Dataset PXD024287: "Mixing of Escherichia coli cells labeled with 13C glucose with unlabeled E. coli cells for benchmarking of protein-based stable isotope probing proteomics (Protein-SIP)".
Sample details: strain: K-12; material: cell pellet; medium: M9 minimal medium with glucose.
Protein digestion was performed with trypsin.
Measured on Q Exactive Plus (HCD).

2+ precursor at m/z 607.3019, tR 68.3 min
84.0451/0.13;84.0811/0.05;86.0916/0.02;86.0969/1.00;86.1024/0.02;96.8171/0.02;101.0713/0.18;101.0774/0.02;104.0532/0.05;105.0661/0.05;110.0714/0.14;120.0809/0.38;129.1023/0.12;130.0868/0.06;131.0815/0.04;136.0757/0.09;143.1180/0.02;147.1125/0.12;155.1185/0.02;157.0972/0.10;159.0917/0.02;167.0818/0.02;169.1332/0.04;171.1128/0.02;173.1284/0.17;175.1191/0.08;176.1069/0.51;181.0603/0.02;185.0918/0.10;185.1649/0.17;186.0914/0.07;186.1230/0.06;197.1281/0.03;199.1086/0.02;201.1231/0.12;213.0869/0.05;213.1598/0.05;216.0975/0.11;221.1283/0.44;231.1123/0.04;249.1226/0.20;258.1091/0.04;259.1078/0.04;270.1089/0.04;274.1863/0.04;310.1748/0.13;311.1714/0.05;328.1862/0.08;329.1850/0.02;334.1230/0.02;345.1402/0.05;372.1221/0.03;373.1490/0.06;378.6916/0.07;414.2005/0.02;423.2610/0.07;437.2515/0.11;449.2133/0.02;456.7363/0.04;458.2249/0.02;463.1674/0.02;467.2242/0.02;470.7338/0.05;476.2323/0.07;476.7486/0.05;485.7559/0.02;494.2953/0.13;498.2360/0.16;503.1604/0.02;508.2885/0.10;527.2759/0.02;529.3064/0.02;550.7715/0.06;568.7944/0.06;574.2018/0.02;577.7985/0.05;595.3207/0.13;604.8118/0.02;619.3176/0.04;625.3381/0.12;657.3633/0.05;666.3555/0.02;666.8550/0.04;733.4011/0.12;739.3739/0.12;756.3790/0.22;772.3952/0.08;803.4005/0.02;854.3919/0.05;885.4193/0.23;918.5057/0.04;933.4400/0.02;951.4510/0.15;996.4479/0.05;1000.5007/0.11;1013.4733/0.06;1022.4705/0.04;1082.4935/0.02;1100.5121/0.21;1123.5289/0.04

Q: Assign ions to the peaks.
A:
147.1125 y1
310.1748 y2
423.2610 y3
494.2953 y4
625.3381 y5
756.3790 y6
378.6916 y6++
885.4193 y7
1013.4733 y8
1100.5121 y9
201.1231 b2
329.1850 b3
458.2249 b4
129.1023 y1-H2O
130.0868 y1-NH3
996.4479 y8-NH3
498.2360 y8-H2O++
1082.4935 y9-H2O
311.1714 b3-H2O
173.1284 a2
334.1230 MMA internal
345.1402 SQE internal
463.1674 EMMA internal
84.0451 Imm-E-H2O
84.0811 Imm-K-NH3
86.0969 Imm-L/I
101.0713 Imm-Q
104.0532 Imm-M
136.0757 Imm-Y

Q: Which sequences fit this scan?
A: ISQEMMALYK, probability 99%

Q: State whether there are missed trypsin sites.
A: None.

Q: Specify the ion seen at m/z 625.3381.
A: Peak m/z 625.3381 -> y5: the last 5 residues (MALYK), charge 1+.

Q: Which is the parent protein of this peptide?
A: Membrane protein insertase YidC (yidC, P65625), residues 404 to 413.

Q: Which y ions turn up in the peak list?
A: y1, y2, y3, y4, y5, y6, y7, y8 and y9.